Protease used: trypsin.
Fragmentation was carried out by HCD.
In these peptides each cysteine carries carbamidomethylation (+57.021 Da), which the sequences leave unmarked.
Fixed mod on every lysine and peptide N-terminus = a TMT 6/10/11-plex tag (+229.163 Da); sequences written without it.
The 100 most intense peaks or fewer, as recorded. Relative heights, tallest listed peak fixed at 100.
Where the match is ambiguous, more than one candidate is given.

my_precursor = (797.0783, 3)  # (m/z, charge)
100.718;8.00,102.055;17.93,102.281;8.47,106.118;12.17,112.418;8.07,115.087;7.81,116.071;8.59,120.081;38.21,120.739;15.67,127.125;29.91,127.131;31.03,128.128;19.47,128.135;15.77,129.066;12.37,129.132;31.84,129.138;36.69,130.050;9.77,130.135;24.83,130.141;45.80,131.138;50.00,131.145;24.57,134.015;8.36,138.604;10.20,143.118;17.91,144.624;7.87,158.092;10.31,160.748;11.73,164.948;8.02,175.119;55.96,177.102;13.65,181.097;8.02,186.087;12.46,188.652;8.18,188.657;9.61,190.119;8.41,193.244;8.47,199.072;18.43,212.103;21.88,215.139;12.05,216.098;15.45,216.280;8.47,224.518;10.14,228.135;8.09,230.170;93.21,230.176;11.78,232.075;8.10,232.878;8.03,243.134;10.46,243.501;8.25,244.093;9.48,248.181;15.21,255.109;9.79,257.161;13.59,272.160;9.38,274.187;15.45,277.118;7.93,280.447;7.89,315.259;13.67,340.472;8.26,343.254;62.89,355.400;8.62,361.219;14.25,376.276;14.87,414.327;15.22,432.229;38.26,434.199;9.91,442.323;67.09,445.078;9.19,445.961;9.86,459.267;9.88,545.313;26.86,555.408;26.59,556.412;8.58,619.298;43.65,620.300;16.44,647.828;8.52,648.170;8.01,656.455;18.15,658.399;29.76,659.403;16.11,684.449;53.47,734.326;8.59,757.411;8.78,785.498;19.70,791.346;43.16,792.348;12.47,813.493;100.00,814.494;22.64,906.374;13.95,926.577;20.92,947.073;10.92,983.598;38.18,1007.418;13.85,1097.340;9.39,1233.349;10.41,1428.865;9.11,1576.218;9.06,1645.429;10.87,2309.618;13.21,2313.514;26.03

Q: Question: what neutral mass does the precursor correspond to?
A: Result 2388.213 Da; calc: (m/z − 1.00728) × 3.

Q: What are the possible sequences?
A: LVLEELGLTNATDGDCANVR (secure, 99%)

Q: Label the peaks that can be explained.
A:
mz,ion
102.055,imm E
127.125,tag reporter
127.131,tag reporter
128.128,tag reporter
128.135,tag reporter
129.132,tag reporter
129.138,tag reporter
130.135,tag reporter
130.141,tag reporter
131.138,tag reporter
131.145,tag reporter
158.092,y1-NH3
175.119,y1
230.170,cleaved tag
257.161,y2-NH3
272.160,int GLT
274.187,y2
315.259,a1
343.254,b1
414.327,a2
442.323,b2
459.267,y4
555.408,b3
556.412,b3 M+1
619.298,y5
620.300,y5 M+1
656.455,a4
684.449,b4
734.326,y6
785.498,a5
791.346,y7
792.348,y7 M+1
813.493,b5
814.494,b5 M+1
906.374,y8
926.577,b6
983.598,b7
1007.418,y9

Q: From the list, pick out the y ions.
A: y1, y2, y4, y5, y6, y7, y8 and y9.

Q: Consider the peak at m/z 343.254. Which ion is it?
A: Identity of m/z 343.254: b1 - the first residue (L), charge 1+.

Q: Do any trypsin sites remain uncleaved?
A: None.

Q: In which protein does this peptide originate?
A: Phosphotransferase (Hex-A, Q9W330), residues 429 to 448; the same sequence is also encoded elsewhere (other genes: 1).